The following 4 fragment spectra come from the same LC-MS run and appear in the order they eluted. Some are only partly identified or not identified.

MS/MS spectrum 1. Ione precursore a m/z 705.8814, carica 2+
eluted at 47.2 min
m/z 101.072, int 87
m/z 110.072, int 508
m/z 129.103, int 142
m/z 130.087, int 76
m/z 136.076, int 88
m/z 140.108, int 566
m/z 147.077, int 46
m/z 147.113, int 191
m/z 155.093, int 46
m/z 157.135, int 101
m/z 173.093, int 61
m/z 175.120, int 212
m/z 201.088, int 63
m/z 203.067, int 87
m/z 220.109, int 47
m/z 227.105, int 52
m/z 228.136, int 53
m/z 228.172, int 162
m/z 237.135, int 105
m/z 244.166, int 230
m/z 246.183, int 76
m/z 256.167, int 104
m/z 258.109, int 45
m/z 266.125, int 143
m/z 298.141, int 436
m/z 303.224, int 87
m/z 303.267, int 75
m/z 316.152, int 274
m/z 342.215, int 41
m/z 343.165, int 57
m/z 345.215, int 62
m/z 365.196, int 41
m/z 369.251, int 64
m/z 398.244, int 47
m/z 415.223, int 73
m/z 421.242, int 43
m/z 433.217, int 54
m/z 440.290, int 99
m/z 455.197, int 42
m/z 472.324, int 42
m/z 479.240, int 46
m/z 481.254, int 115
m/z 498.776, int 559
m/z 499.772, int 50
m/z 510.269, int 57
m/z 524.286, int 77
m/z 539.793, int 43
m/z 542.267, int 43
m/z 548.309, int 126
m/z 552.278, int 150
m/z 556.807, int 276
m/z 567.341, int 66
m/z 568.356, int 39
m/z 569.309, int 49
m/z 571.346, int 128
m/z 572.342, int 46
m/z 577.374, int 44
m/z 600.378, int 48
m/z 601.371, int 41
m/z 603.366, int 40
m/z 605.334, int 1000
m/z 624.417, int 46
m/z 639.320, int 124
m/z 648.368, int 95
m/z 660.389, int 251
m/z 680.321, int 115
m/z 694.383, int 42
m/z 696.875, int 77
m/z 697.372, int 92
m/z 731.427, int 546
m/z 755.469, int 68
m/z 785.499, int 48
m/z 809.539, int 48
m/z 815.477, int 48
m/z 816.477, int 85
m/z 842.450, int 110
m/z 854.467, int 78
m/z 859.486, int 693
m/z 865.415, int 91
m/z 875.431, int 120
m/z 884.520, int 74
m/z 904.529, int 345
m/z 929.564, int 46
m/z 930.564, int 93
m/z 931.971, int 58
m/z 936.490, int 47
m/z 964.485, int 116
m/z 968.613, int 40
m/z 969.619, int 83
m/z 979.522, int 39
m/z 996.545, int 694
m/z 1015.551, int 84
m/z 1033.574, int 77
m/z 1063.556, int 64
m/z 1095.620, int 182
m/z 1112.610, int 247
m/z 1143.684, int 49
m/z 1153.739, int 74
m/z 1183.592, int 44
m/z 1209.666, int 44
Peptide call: DSIVHQAGMLK[+56.0262]R
Certainty: high
Alternatives: none
Modifications: propionylation on K11; Molecular formula: C60H103N19O18S; Calculated mass: 1409.7449 Da; Bonds covered: 10 of 11; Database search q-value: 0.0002; From protein: Actin-related protein 2/3 complex subunit 2 (ARPC2, O15144); Stretches of unproven order: L10-K11
Ion assignments:
101.072,immonium Q
110.072,immonium H
175.120,y1
203.067,b2
237.135,int VH
266.125,int HQ
298.141,b3-H2O
316.152,b3
342.215,y2-NH3
365.196,int VHQ
415.223,b4
472.324,y3
498.776,y8++
524.286,a5
539.793,y9-NH3++
548.309,y9++
552.278,b5
603.366,y4
648.368,y11++
660.389,y5
696.875,p-H2O++
697.372,p-NH3++
731.427,y6
859.486,y7
979.522,y8-NH3
996.545,y8
1095.620,y9

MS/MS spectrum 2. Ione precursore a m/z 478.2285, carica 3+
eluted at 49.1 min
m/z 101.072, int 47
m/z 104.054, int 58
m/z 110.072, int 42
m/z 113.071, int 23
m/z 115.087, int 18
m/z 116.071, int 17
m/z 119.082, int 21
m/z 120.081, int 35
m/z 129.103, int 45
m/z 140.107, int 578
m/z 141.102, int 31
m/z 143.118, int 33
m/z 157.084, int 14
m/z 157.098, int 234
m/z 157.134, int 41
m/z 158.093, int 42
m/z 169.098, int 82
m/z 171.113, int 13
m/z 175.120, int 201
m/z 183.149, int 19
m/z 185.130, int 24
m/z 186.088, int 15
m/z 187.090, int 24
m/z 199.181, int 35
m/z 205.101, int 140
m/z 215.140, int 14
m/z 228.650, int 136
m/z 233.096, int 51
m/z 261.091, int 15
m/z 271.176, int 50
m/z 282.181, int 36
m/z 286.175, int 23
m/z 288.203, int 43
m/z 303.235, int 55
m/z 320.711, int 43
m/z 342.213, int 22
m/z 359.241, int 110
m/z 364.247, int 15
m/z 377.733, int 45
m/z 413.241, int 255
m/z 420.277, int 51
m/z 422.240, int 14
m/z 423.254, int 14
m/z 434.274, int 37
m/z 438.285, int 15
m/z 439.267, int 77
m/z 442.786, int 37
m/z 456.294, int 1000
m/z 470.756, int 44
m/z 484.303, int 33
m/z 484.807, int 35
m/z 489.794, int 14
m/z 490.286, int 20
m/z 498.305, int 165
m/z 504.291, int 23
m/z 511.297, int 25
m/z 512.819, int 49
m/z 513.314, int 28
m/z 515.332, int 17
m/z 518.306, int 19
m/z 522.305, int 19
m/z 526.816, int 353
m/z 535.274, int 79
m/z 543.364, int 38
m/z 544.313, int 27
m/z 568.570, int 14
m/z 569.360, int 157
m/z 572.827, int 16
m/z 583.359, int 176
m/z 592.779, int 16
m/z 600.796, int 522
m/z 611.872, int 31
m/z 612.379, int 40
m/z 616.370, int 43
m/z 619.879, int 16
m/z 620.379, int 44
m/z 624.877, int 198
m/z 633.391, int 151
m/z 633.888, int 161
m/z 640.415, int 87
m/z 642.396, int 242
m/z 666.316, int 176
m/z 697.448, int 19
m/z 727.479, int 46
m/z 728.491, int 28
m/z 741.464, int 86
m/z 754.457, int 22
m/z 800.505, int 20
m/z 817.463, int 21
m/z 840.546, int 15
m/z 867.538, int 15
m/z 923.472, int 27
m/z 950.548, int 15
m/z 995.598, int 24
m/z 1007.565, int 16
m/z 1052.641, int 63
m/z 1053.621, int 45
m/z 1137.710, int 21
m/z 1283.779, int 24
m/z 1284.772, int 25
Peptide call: TMMEDFRK[+56.0262]YR
Certainty: high
Alternatives: none
Modifications: propionylation on K8; Molecular formula: C62H97N17O18S2; Calculated mass: 1431.6639 Da; Bonds covered: 7 of 9; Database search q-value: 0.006; From protein: Eukaryotic translation initiation factor 3 subunit B (EIF3B, P55884); Stretches of unproven order: F6-R7, K8-Y9
Ion assignments:
104.054,immonium M
120.081,immonium F
158.093,y1-NH3
175.120,y1
205.101,a2
233.096,b2
413.241,y5++
470.756,y6++
504.291,y3-H2O
522.305,y3
535.274,y7++
600.796,y8++
666.316,y9++
923.472,y6-NH3

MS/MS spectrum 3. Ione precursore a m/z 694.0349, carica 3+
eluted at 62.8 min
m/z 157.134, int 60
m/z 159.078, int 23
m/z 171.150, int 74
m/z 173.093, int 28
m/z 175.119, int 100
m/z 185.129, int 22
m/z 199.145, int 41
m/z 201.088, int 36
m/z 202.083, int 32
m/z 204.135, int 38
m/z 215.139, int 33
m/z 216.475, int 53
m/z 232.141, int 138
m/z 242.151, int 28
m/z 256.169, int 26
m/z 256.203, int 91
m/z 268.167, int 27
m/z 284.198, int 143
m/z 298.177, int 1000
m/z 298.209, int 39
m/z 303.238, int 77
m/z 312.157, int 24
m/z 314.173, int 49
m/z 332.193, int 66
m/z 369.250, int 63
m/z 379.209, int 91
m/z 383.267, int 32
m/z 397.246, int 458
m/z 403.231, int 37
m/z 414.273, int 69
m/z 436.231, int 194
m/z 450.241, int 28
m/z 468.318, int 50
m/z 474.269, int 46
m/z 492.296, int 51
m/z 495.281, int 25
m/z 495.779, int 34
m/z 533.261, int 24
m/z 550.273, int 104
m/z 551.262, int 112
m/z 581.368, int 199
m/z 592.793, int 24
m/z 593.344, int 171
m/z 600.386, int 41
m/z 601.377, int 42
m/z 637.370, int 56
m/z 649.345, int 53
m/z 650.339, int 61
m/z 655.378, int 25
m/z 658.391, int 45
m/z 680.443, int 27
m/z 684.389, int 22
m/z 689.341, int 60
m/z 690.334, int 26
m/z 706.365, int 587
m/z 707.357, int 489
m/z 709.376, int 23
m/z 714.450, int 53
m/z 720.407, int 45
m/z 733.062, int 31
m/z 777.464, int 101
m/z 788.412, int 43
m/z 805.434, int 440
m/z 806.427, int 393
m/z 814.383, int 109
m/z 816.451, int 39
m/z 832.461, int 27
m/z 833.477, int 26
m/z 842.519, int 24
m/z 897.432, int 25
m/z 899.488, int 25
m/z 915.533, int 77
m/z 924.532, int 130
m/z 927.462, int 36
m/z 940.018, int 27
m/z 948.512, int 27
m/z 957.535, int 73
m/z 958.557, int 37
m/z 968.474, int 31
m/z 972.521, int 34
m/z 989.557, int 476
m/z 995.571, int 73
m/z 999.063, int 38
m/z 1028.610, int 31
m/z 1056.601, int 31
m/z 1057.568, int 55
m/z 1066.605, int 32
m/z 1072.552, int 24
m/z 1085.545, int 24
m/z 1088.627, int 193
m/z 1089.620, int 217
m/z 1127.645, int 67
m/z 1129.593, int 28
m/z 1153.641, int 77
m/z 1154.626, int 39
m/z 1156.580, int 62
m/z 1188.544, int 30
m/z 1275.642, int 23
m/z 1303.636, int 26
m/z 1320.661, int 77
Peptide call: SNAQRQEISAAFK[+56.0262]TLFGR
Certainty: low
Alternatives: none
Ion assignments:
175.119,y1
202.083,b2
232.141,y2
379.209,y3
492.296,y4
593.344,y5
777.464,y6
814.383,b7
924.532,y7
927.462,b8
940.018,y16++
995.571,y8
1066.605,y9
1085.545,b10
1153.641,y10
1156.580,b11
1275.642,a12
1303.636,b12

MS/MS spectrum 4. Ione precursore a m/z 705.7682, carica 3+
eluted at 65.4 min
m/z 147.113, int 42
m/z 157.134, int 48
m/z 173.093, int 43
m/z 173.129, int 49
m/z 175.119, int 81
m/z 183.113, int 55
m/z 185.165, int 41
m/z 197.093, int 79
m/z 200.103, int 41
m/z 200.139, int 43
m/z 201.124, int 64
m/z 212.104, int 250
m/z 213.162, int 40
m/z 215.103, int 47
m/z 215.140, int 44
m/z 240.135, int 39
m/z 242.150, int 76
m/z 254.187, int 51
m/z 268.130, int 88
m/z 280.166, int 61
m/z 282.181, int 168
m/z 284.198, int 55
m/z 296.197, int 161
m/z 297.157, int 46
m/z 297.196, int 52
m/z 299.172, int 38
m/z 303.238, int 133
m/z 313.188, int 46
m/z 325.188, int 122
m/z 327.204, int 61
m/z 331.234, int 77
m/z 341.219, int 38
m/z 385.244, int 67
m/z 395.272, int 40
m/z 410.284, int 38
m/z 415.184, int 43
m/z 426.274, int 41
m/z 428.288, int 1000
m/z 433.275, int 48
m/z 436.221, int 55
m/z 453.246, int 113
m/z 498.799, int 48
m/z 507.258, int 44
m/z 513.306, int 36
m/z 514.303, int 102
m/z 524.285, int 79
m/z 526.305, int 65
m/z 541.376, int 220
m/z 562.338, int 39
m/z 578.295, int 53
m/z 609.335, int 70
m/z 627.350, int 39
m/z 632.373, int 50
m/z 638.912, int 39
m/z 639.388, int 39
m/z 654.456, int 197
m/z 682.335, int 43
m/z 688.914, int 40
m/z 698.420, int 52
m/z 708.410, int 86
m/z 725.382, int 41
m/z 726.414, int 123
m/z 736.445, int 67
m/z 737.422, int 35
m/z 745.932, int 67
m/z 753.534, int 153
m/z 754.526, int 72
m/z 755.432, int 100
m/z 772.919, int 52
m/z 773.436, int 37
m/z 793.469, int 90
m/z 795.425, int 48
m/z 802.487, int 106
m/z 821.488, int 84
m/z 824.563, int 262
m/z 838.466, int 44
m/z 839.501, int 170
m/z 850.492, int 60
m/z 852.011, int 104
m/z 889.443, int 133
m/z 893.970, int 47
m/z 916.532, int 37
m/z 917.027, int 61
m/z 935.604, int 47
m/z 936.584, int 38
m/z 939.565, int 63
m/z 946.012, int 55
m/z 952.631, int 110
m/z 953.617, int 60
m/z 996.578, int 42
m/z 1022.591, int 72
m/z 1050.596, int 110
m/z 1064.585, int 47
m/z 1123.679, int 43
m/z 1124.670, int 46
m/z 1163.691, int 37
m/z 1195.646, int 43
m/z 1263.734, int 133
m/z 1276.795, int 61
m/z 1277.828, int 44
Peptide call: VTIAQGGVLPNIQAVLLPK[+56.0262]K
Certainty: high
Alternatives: none
Modifications: propionylation on K19; Molecular formula: C98H171N25O26; Calculated mass: 2114.2827 Da; Bonds covered: 15 of 19; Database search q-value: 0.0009; Stretches of unproven order: V1-T2, I3-A4, P10-N11
Ion assignments:
147.113,y1
173.129,a2
183.113,b2-H2O
185.165,int VL-CO
200.103,int AQ
201.124,b2
212.104,int PN
213.162,int VL
215.140,int TI
242.150,int IQ
254.187,int PK[+56.0262]-CO
282.181,int PK[+56.0262]
284.198,int AVL
296.197,b3-H2O
299.172,int QAV
313.188,int IAQ
325.188,int LPN
327.204,int GGVL
331.234,y2
385.244,b4
428.288,y3
453.246,int PNIQ
513.306,b5
524.285,int PNIQA
541.376,y4
609.335,b7-H2O
627.350,b7
638.912,y11++
654.456,y5
698.420,a8
708.410,b8-H2O
726.414,b8
753.534,y6
821.488,b9-H2O
824.563,y7
839.501,b9
935.604,y8-NH3
952.631,y8
1050.596,b11
1163.691,b12
1276.795,y11

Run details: Species sampled: Homo sapiens. Experimental condition: strain: U2OS; material: cells (histone gel bands from total extract). The protease here was trypsin. Spectra were acquired by HCD fragmentation; the instrument was Q Exactive HF.